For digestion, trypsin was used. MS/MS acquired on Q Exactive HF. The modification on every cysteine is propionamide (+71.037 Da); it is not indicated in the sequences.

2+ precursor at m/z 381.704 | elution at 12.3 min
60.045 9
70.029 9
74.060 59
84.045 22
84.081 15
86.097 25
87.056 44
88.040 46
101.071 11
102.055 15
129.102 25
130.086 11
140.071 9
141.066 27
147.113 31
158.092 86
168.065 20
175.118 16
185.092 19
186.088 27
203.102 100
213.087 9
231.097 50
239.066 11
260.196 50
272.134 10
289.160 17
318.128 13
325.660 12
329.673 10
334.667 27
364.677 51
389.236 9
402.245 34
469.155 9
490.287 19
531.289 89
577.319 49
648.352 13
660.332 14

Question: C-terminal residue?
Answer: Lysine, i.e. K.

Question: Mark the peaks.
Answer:
mz,ion
147.113,y1+
260.196,y2+
389.236,y3+
490.287,y4+
577.319,y5+
289.160,y5++
648.352,y6+
186.088,b2+
129.102,y1-H2O+
130.086,y1-NH3+
87.056,a1+
158.092,a2+
318.128,internal-STE
60.045,imm(S)
74.060,imm(T)
84.045,imm(E-H2O)
84.081,imm(K-NH3)
86.097,imm(L/I)
102.055,imm(E)

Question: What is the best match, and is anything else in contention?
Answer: NASTELK
Confidence: 0.99
Competing matches: nothing close

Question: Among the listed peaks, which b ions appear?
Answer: b2.

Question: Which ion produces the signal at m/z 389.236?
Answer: m/z 389.236 is labelled y3+, which refers to the last 3 residues (ELK), charge 1+.